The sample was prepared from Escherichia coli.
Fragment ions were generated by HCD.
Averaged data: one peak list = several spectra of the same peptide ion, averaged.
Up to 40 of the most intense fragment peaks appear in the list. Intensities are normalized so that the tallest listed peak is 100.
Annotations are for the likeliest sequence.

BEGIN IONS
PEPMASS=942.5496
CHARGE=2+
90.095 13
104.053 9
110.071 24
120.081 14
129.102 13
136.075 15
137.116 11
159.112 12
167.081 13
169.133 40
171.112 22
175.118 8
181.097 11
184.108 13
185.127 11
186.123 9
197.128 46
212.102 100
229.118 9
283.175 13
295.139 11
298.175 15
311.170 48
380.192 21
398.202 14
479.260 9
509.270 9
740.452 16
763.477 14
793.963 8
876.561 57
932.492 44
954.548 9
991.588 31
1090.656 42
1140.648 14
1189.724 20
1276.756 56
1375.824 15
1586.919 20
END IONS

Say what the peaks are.
| m/z | ion |
|---|---|
| 763.477 | y6 |
| 876.561 | y7 |
| 991.588 | y8 |
| 1090.656 | y9 |
| 1189.724 | y10 |
| 1276.756 | y11 |
| 1375.824 | y12 |
| 1586.919 | y14 |
| 793.963 | y14^2 |
| 197.128 | b2 |
| 298.175 | b3 |
| 509.270 | b5 |
| 137.116 | y1-H2O |
| 169.133 | a2 |
| 184.108 | internal PN-CO |
| 212.102 | internal PN |
| 229.118 | internal DL |
| 311.170 | internal PNV |
| 398.202 | internal PNVS |

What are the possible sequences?
VPTPNVSVVDLTVR(+10)LEK(+8)
Estimated confidence: 99%

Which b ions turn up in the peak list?
b2, b3 and b5.

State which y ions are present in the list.
y6, y7, y8, y9, y10, y11, y12 and y14.